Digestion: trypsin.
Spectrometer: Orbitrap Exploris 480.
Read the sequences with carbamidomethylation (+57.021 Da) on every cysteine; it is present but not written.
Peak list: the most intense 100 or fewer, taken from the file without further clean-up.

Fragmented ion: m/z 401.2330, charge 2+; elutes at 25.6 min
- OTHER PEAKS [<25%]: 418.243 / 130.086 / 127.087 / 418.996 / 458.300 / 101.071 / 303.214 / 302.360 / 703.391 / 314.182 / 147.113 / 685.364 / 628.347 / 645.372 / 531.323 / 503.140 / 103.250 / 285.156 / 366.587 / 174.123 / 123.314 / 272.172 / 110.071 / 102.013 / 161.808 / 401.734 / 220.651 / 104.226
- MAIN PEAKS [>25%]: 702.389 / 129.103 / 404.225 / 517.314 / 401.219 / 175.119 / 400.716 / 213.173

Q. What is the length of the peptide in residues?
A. Its length is 7 residues.

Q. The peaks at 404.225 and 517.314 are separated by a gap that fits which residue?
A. Gap 113.089: leucine or isoleucine (L/I), residue mass 113.084.

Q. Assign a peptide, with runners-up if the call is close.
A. VGQLTQR (high)

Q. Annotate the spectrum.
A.
175.119	y1
404.225	y3
517.314	y4
645.372	y5
702.389	y6
285.156	b3
628.347	y5-NH3
314.182	y5-H2O++
685.364	y6-NH3
129.103	a2
101.071	Imm-Q
703.391	y6 M+1

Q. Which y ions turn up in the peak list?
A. y1, y3, y4, y5 and y6.

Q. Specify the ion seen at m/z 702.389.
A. The ion observed at m/z 702.389 is y6. It represents the last 6 residues (GQLTQR), charge 1+.

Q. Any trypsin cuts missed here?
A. It has none.

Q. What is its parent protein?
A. Protein ERP5 (ERP5, P38819), residues 145 to 151.